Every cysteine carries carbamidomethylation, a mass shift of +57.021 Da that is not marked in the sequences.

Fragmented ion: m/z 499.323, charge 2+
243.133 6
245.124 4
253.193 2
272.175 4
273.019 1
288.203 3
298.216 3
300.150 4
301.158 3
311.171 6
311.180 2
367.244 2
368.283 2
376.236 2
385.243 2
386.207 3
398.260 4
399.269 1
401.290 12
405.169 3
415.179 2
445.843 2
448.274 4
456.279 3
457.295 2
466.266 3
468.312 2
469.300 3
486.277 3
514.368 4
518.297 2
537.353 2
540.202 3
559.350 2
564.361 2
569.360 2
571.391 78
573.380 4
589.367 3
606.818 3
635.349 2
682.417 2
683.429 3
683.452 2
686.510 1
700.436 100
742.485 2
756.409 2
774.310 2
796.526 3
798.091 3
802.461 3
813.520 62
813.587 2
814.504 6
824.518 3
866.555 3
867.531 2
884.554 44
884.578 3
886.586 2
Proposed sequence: LALEGLIIR
Probability correct: 0.99
Intensity explained: 72%; Backbone bonds with an ion: 7 of 8; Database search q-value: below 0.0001; Protein match: GntR-family transcriptional regulator (CCNA_02744, A0A0H3CAL5); Protein positions: 78-86; Species: Caulobacter vibrioides; Measured neutral mass: 996.631 Da
Peak identities: [(288.203, "y2"), (401.290, "y3"), (514.368, "y4"), (571.391, "y5"), (700.436, "y6"), (813.520, "y7"), (884.554, "y8"), (298.216, "b3"), (682.417, "y6-H2O"), (398.260, "y7-H2O 2+"), (866.555, "y8-H2O"), (867.531, "y8-NH3"), (466.266, "b5-H2O"), (243.133, "internal LE")]

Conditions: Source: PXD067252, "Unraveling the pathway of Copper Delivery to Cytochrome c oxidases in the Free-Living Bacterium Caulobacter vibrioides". organism=Caulobacter vibrioides NA1000. Sample conditions: strain: NA1000; material: whole cells. The digesting enzyme was trypsin. The instrument used was timsTOF Pro.